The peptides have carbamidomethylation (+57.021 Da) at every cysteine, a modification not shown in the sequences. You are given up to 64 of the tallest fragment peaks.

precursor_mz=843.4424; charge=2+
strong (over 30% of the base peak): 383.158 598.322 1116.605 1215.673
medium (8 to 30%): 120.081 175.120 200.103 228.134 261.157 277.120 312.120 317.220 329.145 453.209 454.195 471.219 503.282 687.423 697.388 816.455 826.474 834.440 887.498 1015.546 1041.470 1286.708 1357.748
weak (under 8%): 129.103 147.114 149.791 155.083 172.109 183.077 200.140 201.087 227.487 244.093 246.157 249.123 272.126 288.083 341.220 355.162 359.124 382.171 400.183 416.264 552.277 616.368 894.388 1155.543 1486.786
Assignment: QAEAAVTQAESAIAVAR, secure, 99%
PTMs: none | Calculated monoisotopic mass: 1684.8744 Da | Precursor mass error: -2.5 ppm | Explained intensity: 68% | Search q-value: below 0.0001 | Protein match: Secretion protein HlyD family protein (Pden_2675, A1B5G8) | Residues: 163-179 | Taxon: Paracoccus denitrificans
Fragment annotation:
1116.605 → y11
383.158 → b4-NH3
1215.673 → y12
1015.546 → y10
454.195 → b5-NH3
887.498 → y9
816.455 → y8
1286.708 → y13
834.440 → precursor-H2O²⁺
1357.748 → y14
200.103 → b2
329.145 → b3
453.209 → b5-H2O
687.423 → y7
175.120 → y1
312.120 → b3-NH3
471.219 → b5
1486.786 → y15
400.183 → b4
382.171 → b4-H2O
201.087 → AE internal
416.264 → y4
272.126 → AEA internal
183.077 → b2-NH3
172.109 → a2
246.157 → y2
552.277 → b6-H2O

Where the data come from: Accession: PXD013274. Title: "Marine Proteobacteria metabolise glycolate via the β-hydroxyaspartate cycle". The sample comes from Paracoccus denitrificans PD1222. The sample: strain: PD1222; material: cells; time: mid-exponential phase; extract: SDS lysate, tryptic peptides (SP3). The digest was prepared with trypsin. The measurements were made on Q Exactive.